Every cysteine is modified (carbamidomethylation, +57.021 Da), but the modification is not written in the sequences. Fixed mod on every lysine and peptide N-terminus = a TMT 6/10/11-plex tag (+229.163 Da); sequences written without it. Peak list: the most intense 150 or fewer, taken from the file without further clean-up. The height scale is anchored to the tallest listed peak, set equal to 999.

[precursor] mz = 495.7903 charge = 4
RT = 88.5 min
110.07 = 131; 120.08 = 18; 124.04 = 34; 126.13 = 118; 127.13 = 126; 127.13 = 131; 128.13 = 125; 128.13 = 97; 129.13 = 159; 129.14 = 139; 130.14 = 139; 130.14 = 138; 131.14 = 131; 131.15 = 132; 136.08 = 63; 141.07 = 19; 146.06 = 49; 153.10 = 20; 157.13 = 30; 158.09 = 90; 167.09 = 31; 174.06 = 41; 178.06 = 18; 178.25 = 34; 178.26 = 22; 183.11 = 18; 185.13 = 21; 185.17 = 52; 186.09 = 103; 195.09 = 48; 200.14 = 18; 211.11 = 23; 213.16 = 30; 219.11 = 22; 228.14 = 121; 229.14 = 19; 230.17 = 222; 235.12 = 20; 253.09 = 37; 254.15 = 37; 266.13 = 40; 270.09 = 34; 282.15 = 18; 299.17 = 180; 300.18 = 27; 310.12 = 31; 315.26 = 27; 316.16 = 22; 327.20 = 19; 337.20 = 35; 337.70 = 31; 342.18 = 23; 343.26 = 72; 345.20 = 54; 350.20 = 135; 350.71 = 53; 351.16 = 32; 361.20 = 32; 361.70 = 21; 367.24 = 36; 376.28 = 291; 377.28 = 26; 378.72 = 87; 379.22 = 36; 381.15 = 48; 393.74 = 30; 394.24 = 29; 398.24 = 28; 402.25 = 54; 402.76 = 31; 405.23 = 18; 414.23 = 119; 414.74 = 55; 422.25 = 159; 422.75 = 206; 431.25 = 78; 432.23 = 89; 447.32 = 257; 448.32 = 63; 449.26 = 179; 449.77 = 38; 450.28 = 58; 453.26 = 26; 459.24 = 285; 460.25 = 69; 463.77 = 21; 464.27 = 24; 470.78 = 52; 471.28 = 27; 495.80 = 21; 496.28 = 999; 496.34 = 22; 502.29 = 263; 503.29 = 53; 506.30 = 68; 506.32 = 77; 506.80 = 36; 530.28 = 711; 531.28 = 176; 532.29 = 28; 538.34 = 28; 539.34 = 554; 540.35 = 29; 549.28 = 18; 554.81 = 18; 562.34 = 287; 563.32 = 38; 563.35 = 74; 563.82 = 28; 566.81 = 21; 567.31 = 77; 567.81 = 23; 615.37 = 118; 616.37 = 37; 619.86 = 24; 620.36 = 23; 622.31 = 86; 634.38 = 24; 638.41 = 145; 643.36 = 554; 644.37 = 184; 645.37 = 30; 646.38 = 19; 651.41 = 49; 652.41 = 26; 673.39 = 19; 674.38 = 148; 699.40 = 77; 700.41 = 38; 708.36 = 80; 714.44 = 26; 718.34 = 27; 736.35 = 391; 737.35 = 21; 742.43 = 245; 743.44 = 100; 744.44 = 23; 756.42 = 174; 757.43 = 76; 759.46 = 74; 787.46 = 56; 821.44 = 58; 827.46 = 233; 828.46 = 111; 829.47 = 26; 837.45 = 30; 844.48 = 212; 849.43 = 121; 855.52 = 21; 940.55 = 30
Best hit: DNALVLNAIAGHDAK [0.99]
PTMs: only the fixed ones; Molecular formula: C81[13C]8H148N22[15N]2O26; Backbone bonds with an ion: 14 of 14; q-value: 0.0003; Protein's organism: Desulfitobacterium hafniense; Neutral mass: 1979.132 Da; Order not fixed by the main ion series: none
Peak annotations:
- 110.07: immonium H
- 126.13: reporter
- 127.13: reporter
- 127.13: reporter
- 128.13: reporter
- 128.13: reporter
- 129.13: reporter
- 129.14: reporter
- 130.14: reporter
- 130.14: reporter
- 131.14: reporter
- 131.15: reporter
- 157.13: internal AL-CO
- 158.09: internal NA-CO
- 167.09: internal GH-CO
- 185.13: internal AL
- 185.17: internal LV-CO
- 186.09: internal NA
- 195.09: internal GH
- 200.14: internal LN-CO
- 213.16: internal LV
- 228.14: internal LN
- 229.14: internal LN M+1
- 230.17: whole tag
- 253.09: internal HD
- 266.13: internal AGH
- 299.17: internal NAL
- 300.18: internal NAL M+1
- 310.12: internal GHD
- 327.20: internal VLN
- 345.20: b1
- 350.20: y4++
- 350.71: y4++ M+1
- 376.28: y1
- 377.28: y1 M+1
- 378.72: y5++
- 379.22: y5++ M+1
- 381.15: internal AGHD
- 398.24: internal NALV
- 405.23: y6-H2O++
- 414.23: y6++
- 414.74: y6++ M+1
- 431.25: a2
- 447.32: y2
- 448.32: y2 M+1
- 459.24: b2
- 460.25: b2 M+1
- 470.78: y7++
- 471.28: y7++ M+1
- 502.29: a3
- 503.29: a3 M+1
- 506.30: y8++
- 506.80: y8++ M+1
- 530.28: b3
- 531.28: b3 M+1
- 532.29: b3 M+2
- 554.81: y9-NH3++
- 562.34: y3
- 563.32: y9++
- 563.35: y3 M+1
- 563.82: y9++ M+1
- 615.37: a4
- 616.37: a4 M+1
- 619.86: y10++
- 620.36: y10++ M+1
- 643.36: b4
- 644.37: b4 M+1
- 645.37: b4 M+2
- 699.40: y4
- 700.41: y4 M+1
- 714.44: a5
- 742.43: b5
- 743.44: b5 M+1
- 744.44: b5 M+2
- 756.42: y5
- 757.43: y5 M+1
- 827.46: y6
- 828.46: y6 M+1
- 829.47: y6 M+2
- 855.52: b6
- 940.55: y7

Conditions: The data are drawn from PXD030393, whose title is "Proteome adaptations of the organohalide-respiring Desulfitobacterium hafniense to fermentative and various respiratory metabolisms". Sample source (organism): Desulfitobacterium hafniense DCB-2. The digesting enzyme was trypsin. Fragmentation by HCD; spectra measured on Orbitrap Fusion Lumos.